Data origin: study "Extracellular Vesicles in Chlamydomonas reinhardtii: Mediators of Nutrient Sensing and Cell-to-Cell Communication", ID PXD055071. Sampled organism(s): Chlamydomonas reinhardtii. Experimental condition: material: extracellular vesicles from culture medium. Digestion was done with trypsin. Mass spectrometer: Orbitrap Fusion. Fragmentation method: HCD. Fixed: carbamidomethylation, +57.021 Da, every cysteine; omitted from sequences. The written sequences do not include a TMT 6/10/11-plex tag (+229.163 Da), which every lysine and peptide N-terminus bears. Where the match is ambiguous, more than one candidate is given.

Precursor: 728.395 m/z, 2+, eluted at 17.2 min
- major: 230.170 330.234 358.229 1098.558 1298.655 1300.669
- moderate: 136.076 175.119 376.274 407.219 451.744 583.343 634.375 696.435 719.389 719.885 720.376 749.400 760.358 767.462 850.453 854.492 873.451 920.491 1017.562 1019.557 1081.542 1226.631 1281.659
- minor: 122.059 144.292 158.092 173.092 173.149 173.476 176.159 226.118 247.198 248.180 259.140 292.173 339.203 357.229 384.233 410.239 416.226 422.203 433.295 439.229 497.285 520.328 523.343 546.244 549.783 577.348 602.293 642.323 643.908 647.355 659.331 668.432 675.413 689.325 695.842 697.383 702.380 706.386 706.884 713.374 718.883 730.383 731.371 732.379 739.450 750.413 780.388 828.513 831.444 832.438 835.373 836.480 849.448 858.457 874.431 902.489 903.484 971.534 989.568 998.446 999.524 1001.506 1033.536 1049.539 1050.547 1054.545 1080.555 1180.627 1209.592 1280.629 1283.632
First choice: QPQLASYYTR
ID confidence: 0.99
Calculated monoisotopic mass: 1454.7721 Da | Explained intensity: 57% | Backbone bonds with an ion: 9 of 9 | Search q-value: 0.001 | Species: Chlamydomonas reinhardtii | Neutral mass: 1454.775 Da
Marked peaks: y9 at 1098.558 | b1 at 358.229 | tag ion at 230.170 | a1 at 330.234 | p-NH3++ at 719.885 | y1 at 175.119 | imm(Y) at 136.076 | b5 at 767.462 | b6 at 854.492 | b7 at 1017.562 | y6 at 760.358 | b4 at 696.435 | y7 at 873.451 | p-H2O++ at 719.389 | b9 at 1281.659 | b3 at 583.343 | y9-NH3 at 1081.542 | y2-NH3 at 259.140 | b8 at 1180.627 | y8 at 1001.506 | y3-NH3 at 422.203 | internal-PQ at 226.118 | b6-H2O at 836.480 | y9++ at 549.783 | a7 at 989.568 | y5 at 689.325 | y1-NH3 at 158.092 | a4 at 668.432 | y9-H2O at 1080.555 | y4 at 602.293 | internal-PQL at 339.203 | internal-PQLA at 410.239 | y3 at 439.229